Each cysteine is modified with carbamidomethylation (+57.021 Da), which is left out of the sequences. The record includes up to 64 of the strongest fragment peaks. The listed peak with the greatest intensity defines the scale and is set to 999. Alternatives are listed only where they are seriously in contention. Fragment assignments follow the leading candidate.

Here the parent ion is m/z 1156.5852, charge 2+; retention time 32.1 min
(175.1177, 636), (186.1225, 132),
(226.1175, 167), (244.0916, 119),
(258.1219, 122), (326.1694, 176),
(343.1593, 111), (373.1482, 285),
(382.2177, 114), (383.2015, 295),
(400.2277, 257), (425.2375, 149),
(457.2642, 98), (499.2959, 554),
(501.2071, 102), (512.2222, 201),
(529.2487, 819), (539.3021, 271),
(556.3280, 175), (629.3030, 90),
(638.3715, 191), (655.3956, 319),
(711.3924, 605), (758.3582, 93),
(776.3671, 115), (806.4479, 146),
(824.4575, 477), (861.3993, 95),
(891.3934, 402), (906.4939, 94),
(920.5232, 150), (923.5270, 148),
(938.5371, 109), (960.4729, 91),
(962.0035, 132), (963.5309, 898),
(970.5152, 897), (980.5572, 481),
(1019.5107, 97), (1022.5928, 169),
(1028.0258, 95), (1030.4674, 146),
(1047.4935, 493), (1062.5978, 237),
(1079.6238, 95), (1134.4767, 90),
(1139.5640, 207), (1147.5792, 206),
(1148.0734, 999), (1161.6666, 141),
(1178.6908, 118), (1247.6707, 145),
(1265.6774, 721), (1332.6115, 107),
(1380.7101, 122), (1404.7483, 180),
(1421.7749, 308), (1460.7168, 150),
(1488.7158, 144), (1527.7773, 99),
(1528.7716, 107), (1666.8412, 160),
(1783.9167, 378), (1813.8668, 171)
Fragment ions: 175.1177 = y1 +R; 556.3280 = y4 +PQR; 655.3956 = y5 +V; 980.5572 = y8 +PVE; 1079.6238 = y9 +V; 1178.6908 = y10 +V; 1421.7749 = y12 +NE; 711.3924 = y12(2+); 906.4939 = y15(2+) +KFD; 970.5152 = y17(2+) +AG; 1028.0258 = y18(2+) +D; 258.1219 = b2 +AW; 373.1482 = b3 +D; 501.2071 = b5 +AG; 629.3030 = b6 +K; 776.3671 = b7 +F; 891.3934 = b8 +D; 1134.4767 = b10 +NE; 1332.6115 = b12 +VV; 539.3021 = y4-NH3; 638.3715 = y5-NH3; 963.5309 = y8-NH3; 1062.5978 = y9-NH3; 1161.6666 = y10-NH3; 1404.7483 = y12-NH3; 1666.8412 = y14-NH3; 962.0035 = y17-NH3(2+); 1019.5107 = y18-NH3(2+); 758.3582 = b7-H2O; 1147.5792 = parent-H2O(2+); 1148.0734 = parent-NH3(2+); 186.1225 = GK internal; 226.1175 = PQ internal; 244.0916 = NE internal; 326.1694 = PVE internal; 343.1593 = NEV internal; 382.2177 = PQR internal; 425.2375 = EVVP internal
Candidate: AWDAGKFDNEVVPVEVPQRR
Confidence: 0.99
Mods: none
Share of listed intensity explained: 60%
Cleavages seen: 12 of 19
Protein's organism: Flavobacterium johnsoniae

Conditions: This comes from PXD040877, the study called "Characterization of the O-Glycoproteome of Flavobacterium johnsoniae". The material is from Flavobacterium johnsoniae UW101. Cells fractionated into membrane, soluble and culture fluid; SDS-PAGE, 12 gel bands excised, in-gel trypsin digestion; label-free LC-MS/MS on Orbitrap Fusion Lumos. Experimental condition: strain: UW101; material: soluble fraction; extract: SDS-PAGE gel bands, trypsin digest. The enzyme used for digestion was trypsin. Measurements were performed with Orbitrap Fusion Lumos as the instrument.